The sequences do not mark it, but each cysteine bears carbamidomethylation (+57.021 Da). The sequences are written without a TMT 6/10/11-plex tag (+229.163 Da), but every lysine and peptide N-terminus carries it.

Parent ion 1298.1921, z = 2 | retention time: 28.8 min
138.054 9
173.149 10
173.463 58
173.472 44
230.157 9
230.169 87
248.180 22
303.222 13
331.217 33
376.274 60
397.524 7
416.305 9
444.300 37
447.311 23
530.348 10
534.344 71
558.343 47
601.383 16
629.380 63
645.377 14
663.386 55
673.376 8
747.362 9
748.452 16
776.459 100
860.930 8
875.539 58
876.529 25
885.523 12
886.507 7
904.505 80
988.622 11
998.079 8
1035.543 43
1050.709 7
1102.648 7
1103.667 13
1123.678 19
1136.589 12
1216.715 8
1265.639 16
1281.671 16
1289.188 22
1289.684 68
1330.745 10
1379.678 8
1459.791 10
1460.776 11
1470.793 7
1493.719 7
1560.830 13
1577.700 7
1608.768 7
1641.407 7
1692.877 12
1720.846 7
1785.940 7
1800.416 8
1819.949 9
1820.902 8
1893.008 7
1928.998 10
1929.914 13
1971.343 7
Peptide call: TLNAFQMTENNNIVIESAK (0.99)
Calculated monoisotopic mass: 2594.3780 Da; Mass error: -3.2 ppm; Bonds covered: 16 of 18; Protein: Fimbrin (CTHT_0045270, G0S9B9); Residues: 208-226; Neutral mass: 2594.370 Da; Order not fixed by the main ion series: F5-Q6, V14-I15
Peak assignments:
230.17	intact tag
303.22	a1+
331.22	b1+
376.27	y1+
416.31	a2+
444.30	b2+
447.31	y2+
530.35	a3+
534.34	y3+
558.34	b3+
601.38	a4+
629.38	b4+
645.38	y4-H2O+
663.39	y4+
875.54	y6+
904.51	b6+
988.62	y7+
1035.54	b7+
1136.59	b8+
1216.72	y9+
1265.64	b9+
1289.19	parent-H2O++
1289.68	parent-NH3++
1330.75	y10+
1379.68	b10+
1459.79	y11+
1493.72	b11+
1560.83	y12+
1720.85	b13+

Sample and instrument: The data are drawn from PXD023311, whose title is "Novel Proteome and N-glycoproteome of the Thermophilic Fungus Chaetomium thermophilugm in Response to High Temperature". In terms of species, the sample is from Thermochaetoides thermophila. Experimental condition: strain: CGMCC 3.17990; material: mycelium; medium: CCM medium; time: 3 days growth; temperature: 30, 50 and 55 °C mixed in one TMT set; fraction: 7. The protease here was trypsin. Fragmentation was carried out by HCD, with Q Exactive Plus as the instrument.